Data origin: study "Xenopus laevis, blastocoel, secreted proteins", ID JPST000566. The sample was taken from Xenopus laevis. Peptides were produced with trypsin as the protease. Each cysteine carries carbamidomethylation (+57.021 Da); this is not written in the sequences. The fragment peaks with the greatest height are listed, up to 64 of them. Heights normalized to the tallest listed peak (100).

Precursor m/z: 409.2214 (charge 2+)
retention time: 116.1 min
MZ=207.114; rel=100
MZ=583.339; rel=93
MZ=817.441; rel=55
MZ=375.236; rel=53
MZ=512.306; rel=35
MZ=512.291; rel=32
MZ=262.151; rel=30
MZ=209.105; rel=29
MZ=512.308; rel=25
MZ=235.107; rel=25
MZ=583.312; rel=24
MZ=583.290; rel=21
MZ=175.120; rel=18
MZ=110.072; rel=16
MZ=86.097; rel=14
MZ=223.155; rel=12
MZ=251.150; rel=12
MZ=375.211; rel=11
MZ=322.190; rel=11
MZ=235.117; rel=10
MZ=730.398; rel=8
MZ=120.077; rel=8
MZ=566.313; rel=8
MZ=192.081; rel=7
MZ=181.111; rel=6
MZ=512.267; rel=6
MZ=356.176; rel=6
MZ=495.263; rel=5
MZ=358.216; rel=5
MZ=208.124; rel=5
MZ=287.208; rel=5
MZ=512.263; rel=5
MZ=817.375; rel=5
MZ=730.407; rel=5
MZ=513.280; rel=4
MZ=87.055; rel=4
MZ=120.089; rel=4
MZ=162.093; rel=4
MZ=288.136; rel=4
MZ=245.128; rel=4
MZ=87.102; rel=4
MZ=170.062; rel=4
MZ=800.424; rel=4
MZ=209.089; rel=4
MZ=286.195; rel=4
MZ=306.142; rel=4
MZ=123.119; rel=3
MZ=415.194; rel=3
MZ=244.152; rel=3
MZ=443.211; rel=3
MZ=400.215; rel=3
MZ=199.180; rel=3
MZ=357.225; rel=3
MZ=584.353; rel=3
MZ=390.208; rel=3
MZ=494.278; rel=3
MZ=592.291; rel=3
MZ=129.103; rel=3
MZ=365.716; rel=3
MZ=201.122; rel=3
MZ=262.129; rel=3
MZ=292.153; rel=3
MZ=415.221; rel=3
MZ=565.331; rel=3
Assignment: SFAHISR
How sure: 99%
Monoisotopic mass: 816.4242 Da; Explained intensity: 70%; Bonds covered: 6 of 6; Source protein: ADP-dependent glucokinase isoform X1 (adpgkl.L, A0A1L8GZX9); Neutral mass: 816.428 Da; Stretches of unproven order: none
Interpreted peaks: 86.10 Imm-L/I; 110.07 Imm-H; 175.12 y(1); 181.11 int(AH-CO); 201.12 int(IS); 207.11 a(2); 209.11 int(AH); 223.16 int(HI-CO); 235.11 b(2); 245.13 y(2)-NH3; 251.15 int(HI); 262.15 y(2); 288.14 b(3)-H2O; 306.14 b(3); 322.19 int(AHI); 356.18 int(FAH); 357.23 y(3)-H2O; 358.22 y(3)-NH3; 365.72 y(6)^2+; 375.24 y(3); 400.22 precursor-H2O^2+; 443.21 b(4); 494.28 y(4)-H2O; 495.26 y(4)-NH3; 512.29 y(4); 565.33 y(5)-H2O; 566.31 y(5)-NH3; 583.34 y(5); 730.40 y(6); 817.44 precursor